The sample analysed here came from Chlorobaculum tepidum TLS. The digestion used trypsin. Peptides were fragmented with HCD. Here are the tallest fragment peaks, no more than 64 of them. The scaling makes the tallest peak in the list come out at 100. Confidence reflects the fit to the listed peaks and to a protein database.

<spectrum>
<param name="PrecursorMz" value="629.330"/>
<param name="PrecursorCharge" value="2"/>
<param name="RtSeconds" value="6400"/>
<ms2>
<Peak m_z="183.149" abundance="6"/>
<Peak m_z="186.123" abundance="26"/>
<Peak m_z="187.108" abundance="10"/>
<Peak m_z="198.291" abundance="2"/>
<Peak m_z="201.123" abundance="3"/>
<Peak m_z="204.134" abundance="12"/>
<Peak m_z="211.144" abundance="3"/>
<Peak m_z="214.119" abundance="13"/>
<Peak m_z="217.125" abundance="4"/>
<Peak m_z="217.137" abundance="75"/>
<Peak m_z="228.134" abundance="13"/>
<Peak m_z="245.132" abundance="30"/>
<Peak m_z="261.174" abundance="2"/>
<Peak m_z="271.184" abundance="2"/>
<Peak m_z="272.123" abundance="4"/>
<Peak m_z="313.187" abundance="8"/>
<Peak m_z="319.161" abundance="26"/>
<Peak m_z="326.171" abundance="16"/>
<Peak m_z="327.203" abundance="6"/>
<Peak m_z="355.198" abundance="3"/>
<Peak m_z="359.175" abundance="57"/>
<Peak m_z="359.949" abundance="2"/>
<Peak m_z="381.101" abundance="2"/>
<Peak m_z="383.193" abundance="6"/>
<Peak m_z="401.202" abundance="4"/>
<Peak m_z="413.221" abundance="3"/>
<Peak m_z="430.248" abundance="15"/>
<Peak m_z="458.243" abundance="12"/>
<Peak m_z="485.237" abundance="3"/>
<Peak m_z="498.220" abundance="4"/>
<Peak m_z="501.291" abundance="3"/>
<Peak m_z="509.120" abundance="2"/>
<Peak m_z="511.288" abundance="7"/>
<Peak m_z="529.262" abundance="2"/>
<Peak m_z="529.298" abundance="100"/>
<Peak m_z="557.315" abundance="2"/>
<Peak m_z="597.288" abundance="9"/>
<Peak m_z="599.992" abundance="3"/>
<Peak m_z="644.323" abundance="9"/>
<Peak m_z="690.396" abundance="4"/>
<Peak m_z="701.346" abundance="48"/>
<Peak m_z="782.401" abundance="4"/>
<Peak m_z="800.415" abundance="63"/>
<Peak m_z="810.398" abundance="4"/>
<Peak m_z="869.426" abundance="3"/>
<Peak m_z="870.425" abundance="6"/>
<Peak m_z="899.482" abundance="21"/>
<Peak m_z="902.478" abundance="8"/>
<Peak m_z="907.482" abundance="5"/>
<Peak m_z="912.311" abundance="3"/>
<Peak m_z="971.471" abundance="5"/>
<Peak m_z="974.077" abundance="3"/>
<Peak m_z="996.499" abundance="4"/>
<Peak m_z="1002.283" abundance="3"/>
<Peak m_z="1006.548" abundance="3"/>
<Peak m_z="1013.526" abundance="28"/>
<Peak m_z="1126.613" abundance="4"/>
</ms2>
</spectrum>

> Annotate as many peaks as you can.
204.134 = y2, 319.161 = y3, 529.298 = y5, 644.323 = y6, 701.346 = y7, 800.415 = y8, 899.482 = y9, 1013.526 = y10, 1126.613 = y11, 245.132 = b2, 359.175 = b3, 458.243 = b4, 557.315 = b5, 186.123 = y2-H2O, 187.108 = y2-NH3, 511.288 = y5-H2O, 782.401 = y8-H2O, 996.499 = y10-NH3, 217.137 = a2, 430.248 = a4, 183.149 = int(PI-CO), 211.144 = int(PI), 214.119 = int(NV), 228.134 = int(LN), 272.123 = int(VGD), 313.187 = int(NVV), 326.171 = int(DPI), 327.203 = int(LNV), 383.193 = int(GDPI)

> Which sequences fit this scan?
#1 MLNVVGDPIDGK (prob. 0.99)

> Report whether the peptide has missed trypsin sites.
No missed cleavages.

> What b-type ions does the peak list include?
b2, b3, b4 and b5.